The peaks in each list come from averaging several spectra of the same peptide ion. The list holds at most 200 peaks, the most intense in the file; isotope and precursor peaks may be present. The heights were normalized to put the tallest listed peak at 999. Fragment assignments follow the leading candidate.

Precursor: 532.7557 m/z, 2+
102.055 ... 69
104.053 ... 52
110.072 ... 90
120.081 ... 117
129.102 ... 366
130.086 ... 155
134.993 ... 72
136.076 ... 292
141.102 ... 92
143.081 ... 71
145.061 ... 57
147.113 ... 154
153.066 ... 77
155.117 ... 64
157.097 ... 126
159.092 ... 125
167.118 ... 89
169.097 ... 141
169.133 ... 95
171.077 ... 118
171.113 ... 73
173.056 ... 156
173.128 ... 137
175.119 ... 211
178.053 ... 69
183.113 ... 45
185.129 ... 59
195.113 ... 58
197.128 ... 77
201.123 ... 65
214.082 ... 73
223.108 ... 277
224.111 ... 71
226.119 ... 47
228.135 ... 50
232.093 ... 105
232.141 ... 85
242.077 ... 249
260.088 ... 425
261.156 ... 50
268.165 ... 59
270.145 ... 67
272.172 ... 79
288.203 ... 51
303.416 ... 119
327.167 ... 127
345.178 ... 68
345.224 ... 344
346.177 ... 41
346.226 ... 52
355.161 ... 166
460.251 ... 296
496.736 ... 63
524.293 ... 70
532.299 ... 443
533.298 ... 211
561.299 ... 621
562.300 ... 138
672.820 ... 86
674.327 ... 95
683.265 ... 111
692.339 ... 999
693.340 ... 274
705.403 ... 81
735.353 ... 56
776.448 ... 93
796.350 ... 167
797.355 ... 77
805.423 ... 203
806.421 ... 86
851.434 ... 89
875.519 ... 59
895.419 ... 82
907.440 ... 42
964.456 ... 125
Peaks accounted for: y(6) at 692.339, y(5) at 561.299, b(3) at 260.088, y(3) at 345.224, y(4) at 460.251, y(6) M+1 at 693.340, b(3)-H2O at 242.077, y(1) at 175.119, y(7) at 805.423, b(4)-H2O at 355.161, b(2) at 173.056, y(5) M+1 at 562.300, int. SI-CO at 173.128, a(3) at 232.093, y(6)-H2O at 674.327, y(7) M+1 at 806.421, int. GL at 171.113, int. SI at 201.123, a(2) at 145.061, imm(M) at 104.053, y(3) M+1 at 346.226, y(2) at 288.203, int. SI-H2O at 183.113, int. IMT at 346.177
Interpretation: DGSIMTN[+0.9840]GLR (prob. 0.99)
Modifications: deamidation on N7 | Residues the ladder does not order: D1-G2

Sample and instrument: The sample is from Escherichia coli. MS/MS fragmentation: HCD.